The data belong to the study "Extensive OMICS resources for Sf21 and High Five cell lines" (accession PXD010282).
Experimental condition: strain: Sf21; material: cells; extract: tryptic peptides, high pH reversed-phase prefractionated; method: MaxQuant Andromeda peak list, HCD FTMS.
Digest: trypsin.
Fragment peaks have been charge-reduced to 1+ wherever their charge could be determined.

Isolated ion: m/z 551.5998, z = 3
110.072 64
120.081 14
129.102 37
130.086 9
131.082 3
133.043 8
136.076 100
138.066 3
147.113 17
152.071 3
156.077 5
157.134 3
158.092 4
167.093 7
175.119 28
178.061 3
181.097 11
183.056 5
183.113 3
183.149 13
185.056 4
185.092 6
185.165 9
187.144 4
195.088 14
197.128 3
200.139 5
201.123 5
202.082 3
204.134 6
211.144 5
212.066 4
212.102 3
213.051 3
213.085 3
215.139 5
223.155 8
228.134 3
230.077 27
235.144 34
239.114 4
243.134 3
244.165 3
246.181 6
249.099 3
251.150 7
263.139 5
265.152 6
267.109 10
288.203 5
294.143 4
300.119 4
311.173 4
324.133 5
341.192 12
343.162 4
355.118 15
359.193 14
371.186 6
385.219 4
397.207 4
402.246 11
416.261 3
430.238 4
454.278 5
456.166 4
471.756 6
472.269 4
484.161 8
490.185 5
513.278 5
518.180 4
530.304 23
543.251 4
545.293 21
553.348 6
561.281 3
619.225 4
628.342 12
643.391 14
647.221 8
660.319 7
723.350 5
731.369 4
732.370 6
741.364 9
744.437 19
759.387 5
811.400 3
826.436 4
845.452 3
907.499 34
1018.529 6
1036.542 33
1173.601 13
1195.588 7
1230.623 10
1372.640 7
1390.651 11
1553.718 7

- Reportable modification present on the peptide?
  Yes - carbamidomethylation on C3.

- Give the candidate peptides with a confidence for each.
  VYC(+57.02)GHEYTLQNLR [confident, 99%]

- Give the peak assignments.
  175.119: y1; 288.203: y2; 402.246: y3; 530.304: y4; 643.391: y5; 744.437: y6; 907.499: y7; 1036.542: y8; 1173.601: y9; 1230.623: y10; 1390.651: y11; 1553.718: y12; 263.139: b2; 158.092: y1-NH3; 385.219: y3-NH3; 513.278: y4-NH3; 1018.529: y8-H2O; 1372.640: y11-H2O; 235.144: a2; 167.093: int GH-CO; 187.144: int TL-CO; 195.088: int GH; 197.128: int TL-H2O; 200.139: int NL-CO; 215.139: int TL; 228.134: int NL; 239.114: int HE-CO; 249.099: int HE-H2O; 267.109: int HE; 324.133: int GHE; 355.118: int C(+57.02)GH; 484.161: int C(+57.02)GHE; 518.180: int YC(+57.02)GH; 110.072: H immonium; 133.043: C(cam) immonium; 136.076: Y immonium

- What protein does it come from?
  hydroxyacylglutathione hydrolase (SFRICE_003789, A0A2H1VKF1, Spodoptera frugiperda), residues 211 to 223.

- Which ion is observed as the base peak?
  For m/z 136.076, the assignment is Y immonium: the immonium ion of tyrosine.

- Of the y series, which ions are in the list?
  y1, y2, y3, y4, y5, y6, y7, y8, y9, y10, y11 and y12.

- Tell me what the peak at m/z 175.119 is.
  The ion y1 gives the peak at m/z 175.119; it corresponds to the last residue (R), charge 1+.